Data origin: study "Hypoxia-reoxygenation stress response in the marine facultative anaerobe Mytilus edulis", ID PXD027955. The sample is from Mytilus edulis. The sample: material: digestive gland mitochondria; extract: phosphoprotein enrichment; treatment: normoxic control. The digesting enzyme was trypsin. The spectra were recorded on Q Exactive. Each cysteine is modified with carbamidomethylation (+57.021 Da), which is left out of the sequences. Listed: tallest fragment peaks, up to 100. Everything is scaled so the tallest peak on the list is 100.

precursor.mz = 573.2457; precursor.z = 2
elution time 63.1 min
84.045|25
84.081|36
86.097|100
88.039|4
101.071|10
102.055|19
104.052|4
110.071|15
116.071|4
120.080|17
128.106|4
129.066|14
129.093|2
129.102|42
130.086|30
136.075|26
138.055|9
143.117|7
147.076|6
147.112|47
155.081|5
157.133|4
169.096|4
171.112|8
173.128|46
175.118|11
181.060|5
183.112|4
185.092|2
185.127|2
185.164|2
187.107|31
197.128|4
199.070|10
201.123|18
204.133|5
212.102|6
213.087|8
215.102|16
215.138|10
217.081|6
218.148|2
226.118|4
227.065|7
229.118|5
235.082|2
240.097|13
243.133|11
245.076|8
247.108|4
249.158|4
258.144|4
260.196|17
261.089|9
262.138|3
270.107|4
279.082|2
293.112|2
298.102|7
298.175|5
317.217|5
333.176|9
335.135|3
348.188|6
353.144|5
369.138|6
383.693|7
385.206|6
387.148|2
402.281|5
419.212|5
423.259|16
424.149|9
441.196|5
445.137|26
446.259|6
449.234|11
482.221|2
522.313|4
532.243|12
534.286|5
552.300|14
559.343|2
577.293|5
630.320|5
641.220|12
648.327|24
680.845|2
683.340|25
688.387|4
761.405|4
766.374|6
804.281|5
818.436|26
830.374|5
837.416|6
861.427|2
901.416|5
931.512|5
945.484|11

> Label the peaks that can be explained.
Imm-E-H2O: 84.045
Imm-K-NH3: 84.081
Imm-L/I: 86.097
Imm-D: 88.039
a1: 102.055
Imm-M: 104.052
y1-H2O: 129.102
y1-NH3: 130.086
Imm-Y: 136.075
y1: 147.112
a2: 217.081
b2-H2O: 227.065
b2: 245.076
y2: 260.196
b3-H2O: 298.102
y3: 423.259
MEY internal: 424.149
b4-H2O: 445.137
y4-H2O: 534.286
y4: 552.300
y5: 683.340
y6-CH4SO: 766.374
y6: 830.374
y7-CH4SO: 837.416
y7: 901.416

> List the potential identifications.
EDAM[+15.9949]MEYLK
Reliability: 0.99